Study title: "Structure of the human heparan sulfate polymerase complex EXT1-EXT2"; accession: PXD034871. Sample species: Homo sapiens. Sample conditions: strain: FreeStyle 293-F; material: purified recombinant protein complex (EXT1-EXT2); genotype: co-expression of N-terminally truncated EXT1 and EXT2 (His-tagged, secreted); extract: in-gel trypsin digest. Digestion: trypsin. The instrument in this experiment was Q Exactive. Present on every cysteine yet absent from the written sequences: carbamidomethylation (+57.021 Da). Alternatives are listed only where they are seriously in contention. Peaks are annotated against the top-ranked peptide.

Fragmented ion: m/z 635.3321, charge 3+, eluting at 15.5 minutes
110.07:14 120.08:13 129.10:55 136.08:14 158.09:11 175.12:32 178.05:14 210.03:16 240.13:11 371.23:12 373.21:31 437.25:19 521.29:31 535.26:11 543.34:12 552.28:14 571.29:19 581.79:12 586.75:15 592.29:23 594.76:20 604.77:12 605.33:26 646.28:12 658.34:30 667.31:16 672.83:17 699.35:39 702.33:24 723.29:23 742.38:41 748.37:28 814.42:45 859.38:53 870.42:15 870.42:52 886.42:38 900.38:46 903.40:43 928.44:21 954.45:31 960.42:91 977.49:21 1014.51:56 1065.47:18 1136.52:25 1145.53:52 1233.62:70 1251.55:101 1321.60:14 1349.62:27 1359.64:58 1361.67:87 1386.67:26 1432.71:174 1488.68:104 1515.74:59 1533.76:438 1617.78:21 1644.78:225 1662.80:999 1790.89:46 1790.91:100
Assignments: 158.09 (y1-NH3) | 175.12 (y1) | 371.23 (b3) | 581.79 (y9(2+)) | 672.83 (y11-NH3(2+)) | 702.33 (y5-NH3) | 814.42 (y6-H2O) | 1014.51 (y8-NH3) | 1233.62 (y10) | 1361.67 (y11) | 1432.71 (y12) | 1515.74 (y13-H2O) | 1533.76 (y13) | 1644.78 (y14-H2O) | 1662.80 (y14) | 1790.89 (y15)
Top candidate: IKETAQAMAQLSRWDR (confidence 99%)
Chemical formula: C81H134N26O25S; Monoisotopic mass: 1902.9734 Da; Precursor mass error: +0.6 ppm; Intensity explained: 60%; Cleavages seen: 8 of 15; From protein: Exostosin-2 (EXT2, Q93063); Protein's organism: Homo sapiens; Order not shown by the fragments: M8-D15